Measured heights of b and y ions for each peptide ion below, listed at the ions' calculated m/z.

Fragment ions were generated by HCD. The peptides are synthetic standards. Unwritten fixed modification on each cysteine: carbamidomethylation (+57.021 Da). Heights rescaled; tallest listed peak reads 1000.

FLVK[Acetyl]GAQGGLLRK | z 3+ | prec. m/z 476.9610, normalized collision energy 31
147.113 [30] y1
261.160 [390] b2
265.195 [10] y4^2
265.670 [20] b4^2
293.705 [40] y5^2
294.181 [20] b5^2
303.214 [60] y2
322.216 [50] y6^2
360.228 [30] b3
386.245 [50] y7^2
416.298 [90] y3
421.764 [30] y8^2
450.275 [320] y9^2
529.382 [50] y4
535.327 [980] y10^2
584.862 [1000] y11^2
586.404 [110] y5
587.355 [50] b5
641.404 [210] y12^2
643.425 [540] y6
658.392 [40] b6
771.484 [210] y7
842.521 [90] y8
899.542 [580] y9
1069.648 [60] y10

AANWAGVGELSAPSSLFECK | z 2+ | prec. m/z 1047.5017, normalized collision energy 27
143.081 [20] b2
147.113 [40] y1
257.124 [220] b3
307.143 [170] y2
436.186 [100] y3
443.204 [220] b4
514.241 [250] b5
571.262 [100] b6
583.254 [260] y4
670.331 [200] b7
696.339 [100] y5
727.352 [60] b8
783.371 [90] y6
826.403 [20] y16^2
856.395 [100] b9
870.403 [30] y7
919.443 [30] y17^2
967.455 [1000] y8
969.479 [190] b10
976.465 [30] y18^2
1038.492 [540] y9
1056.511 [60] b11
1125.525 [510] y10
1127.548 [120] b12
1238.609 [310] y11
1367.651 [160] y12
1424.673 [870] y13
1523.741 [120] y14
1580.762 [490] y15
1651.800 [200] y16

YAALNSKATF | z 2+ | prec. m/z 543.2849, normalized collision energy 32
166.086 [350] y1
235.108 [1000] b2
267.134 [80] y2
306.145 [500] b3
426.235 [20] y8^2
466.266 [140] y4
533.272 [30] b5
553.298 [190] y5
667.341 [370] y6
780.425 [190] y7
819.436 [50] b8
851.462 [280] y8
920.484 [40] b9
922.499 [150] y9

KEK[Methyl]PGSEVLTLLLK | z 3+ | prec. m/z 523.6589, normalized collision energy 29
147.113 [520] y1
187.144 [30] y3^2
260.197 [400] y2
321.184 [20] b6^2
350.752 [80] y6^2
373.281 [180] y3
385.706 [250] b7^2
435.240 [310] b8^2
486.365 [160] y4
491.782 [200] b9^2
542.306 [290] b10^2
585.361 [80] y11^2
587.413 [710] y5
598.848 [600] b11^2
655.390 [450] b12^2
656.416 [240] y12^2
700.497 [780] y6
711.932 [250] b13^2
720.937 [1000] y13^2
770.404 [230] b7
799.565 [240] y7
869.473 [190] b8
928.608 [30] y8
982.557 [30] b9
1083.604 [20] b10
1169.714 [90] y11
1196.688 [60] b11

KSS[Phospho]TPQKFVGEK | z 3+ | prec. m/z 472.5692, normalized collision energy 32
147.113 [487] y1
216.134 [118] b2
276.155 [79] y2
290.160 [26] y5^2
333.177 [619] y3
354.208 [184] y6^2
383.133 [26] b3
418.237 [26] y7^2
432.245 [592] y4
466.764 [448] y8^2
484.180 [53] b4
492.731 [53] b8^2
517.287 [118] y9^2
579.314 [1000] y5
581.233 [53] b5
707.409 [474] y6
709.292 [132] b6
835.467 [92] y7
837.387 [26] b7
932.520 [237] y8

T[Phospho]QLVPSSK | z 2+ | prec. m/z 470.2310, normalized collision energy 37
147.113 [60] y1
209.618 [10] y4^2
234.145 [140] y2
321.177 [110] y3
418.230 [1000] y4
517.298 [230] y5
630.382 [130] y6
758.441 [20] y7

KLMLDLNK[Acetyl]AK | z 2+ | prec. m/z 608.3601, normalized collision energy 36
147.113 [419] y1
218.150 [140] y2
242.186 [140] b2
373.227 [140] b3
388.255 [419] y3
486.311 [47] b4
499.789 [47] b8^2
502.298 [372] y4
601.338 [47] b5
615.382 [512] y5
730.409 [465] y6
843.493 [628] y7
974.534 [1000] y8
1087.618 [442] y9

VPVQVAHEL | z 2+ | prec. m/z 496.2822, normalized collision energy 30
197.128 [270] b2
261.145 [20] y2
296.197 [30] b3
366.214 [90] b7^2
398.203 [100] y3
424.255 [60] b4
430.735 [100] b8^2
446.748 [1000] y8^2
469.241 [90] y4
523.324 [20] b5
568.309 [110] y5
594.361 [40] b6
696.367 [220] y6
731.420 [40] b7
795.436 [180] y7
892.489 [110] y8

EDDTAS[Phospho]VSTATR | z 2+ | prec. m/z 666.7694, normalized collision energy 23
175.119 [80] y1
245.077 [70] b2
276.167 [130] y2
347.204 [140] y3
360.104 [70] b3
448.251 [210] y4
461.151 [130] b4
487.221 [60] y9^2
532.189 [120] b5
535.283 [1000] y5
544.735 [80] y10^2
634.352 [140] y6
798.255 [30] b7
801.350 [430] y7
872.387 [200] y8
973.435 [120] y9
1088.462 [100] y10

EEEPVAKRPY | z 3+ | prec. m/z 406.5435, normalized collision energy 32
182.081 [20] y1
259.092 [30] b2
279.134 [130] y2
282.169 [20] y4^2
317.687 [160] y5^2
367.221 [150] y6^2
415.748 [830] y7^2
435.235 [230] y3
480.269 [20] y8^2
544.790 [20] y9^2
563.330 [350] y4
634.367 [1000] y5
733.436 [340] y6
830.488 [90] y7

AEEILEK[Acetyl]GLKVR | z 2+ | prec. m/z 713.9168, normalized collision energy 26
175.119 [310] y1
201.087 [400] b2
274.187 [60] y2
330.130 [590] b3
402.282 [240] y3
443.214 [370] b4
492.814 [200] y8^2
549.356 [320] y9^2
556.298 [50] b5
572.388 [460] y5
613.877 [580] y10^2
678.398 [200] y11^2
685.340 [270] b6
742.493 [370] y6
871.536 [770] y7
984.620 [1000] y8
1025.551 [60] b9
1097.704 [210] y9
1226.747 [150] y10
1252.715 [60] b11